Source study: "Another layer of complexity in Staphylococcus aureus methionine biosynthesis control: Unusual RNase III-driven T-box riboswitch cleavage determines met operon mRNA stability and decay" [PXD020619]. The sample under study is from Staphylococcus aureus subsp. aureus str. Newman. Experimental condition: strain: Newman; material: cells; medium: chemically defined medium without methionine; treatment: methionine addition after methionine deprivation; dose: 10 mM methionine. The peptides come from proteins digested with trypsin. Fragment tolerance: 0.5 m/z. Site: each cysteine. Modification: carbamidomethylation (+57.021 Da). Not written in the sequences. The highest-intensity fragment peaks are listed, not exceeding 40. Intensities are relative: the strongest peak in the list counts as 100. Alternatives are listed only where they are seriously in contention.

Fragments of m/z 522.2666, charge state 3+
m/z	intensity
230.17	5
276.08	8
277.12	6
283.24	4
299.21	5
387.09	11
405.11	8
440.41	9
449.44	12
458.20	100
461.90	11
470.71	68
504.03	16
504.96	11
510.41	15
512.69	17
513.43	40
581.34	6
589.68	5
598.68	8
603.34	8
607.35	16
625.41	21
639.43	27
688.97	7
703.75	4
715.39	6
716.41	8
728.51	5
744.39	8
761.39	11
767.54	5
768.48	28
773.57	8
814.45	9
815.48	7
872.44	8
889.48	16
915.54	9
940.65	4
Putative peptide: STLHSVPDCQAITK(+8)
P(correct): 65%
Other contenders: none
Precursor neutral mass: 1563.778 Da
Explained peaks: 440.41 y_4; 461.90 y_8-18^2; 470.71 y_8^2; 598.68 b_11^2; 607.35 b_6-18; 625.41 b_6; 688.97 y_12^2; 728.51 y_6; 940.65 y_8